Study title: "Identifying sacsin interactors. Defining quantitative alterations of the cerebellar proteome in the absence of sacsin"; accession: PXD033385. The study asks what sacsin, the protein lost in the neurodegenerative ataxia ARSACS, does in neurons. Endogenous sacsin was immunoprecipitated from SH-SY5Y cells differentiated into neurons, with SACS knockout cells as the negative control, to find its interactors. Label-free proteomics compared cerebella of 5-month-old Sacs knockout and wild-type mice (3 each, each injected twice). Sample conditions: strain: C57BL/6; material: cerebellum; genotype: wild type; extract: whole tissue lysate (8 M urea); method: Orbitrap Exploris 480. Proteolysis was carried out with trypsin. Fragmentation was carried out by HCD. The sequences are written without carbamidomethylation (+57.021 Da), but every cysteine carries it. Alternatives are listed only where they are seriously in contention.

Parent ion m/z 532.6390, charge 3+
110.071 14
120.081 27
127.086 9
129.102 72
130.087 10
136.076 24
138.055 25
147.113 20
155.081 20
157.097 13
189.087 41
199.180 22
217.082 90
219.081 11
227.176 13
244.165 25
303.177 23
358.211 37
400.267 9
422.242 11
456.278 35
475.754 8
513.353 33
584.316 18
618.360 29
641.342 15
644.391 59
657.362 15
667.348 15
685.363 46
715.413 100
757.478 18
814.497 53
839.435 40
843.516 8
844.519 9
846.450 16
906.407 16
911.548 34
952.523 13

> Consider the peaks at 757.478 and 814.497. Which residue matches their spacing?
With a residue mass of 57.021, glycine (G) matches the gap of 57.019.

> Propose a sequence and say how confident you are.
1) QDRLATPGLMIRPK (99%)

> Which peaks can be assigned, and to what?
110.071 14 n/a
120.081 27 n/a
127.086 9 n/a
129.102 72 y1-H2O
130.087 10 y1-NH3
136.076 24 n/a
138.055 25 n/a
147.113 20 y1
155.081 20 n/a
157.097 13 n/a
189.087 41 n/a
199.180 22 n/a
217.082 90 n/a
219.081 11 n/a
227.176 13 n/a
244.165 25 y2
303.177 23 n/a
358.211 37 n/a
400.267 9 y3
422.242 11 n/a
456.278 35 y8^2
475.754 8 n/a
513.353 33 y4
584.316 18 b5
618.360 29 n/a
641.342 15 n/a
644.391 59 y5
657.362 15 n/a
667.348 15 b6-H2O
685.363 46 b6
715.413 100 n/a
757.478 18 y6
814.497 53 y7
839.435 40 b8
843.516 8 n/a
844.519 9 n/a
846.450 16 n/a
906.407 16 n/a
911.548 34 y8
952.523 13 b9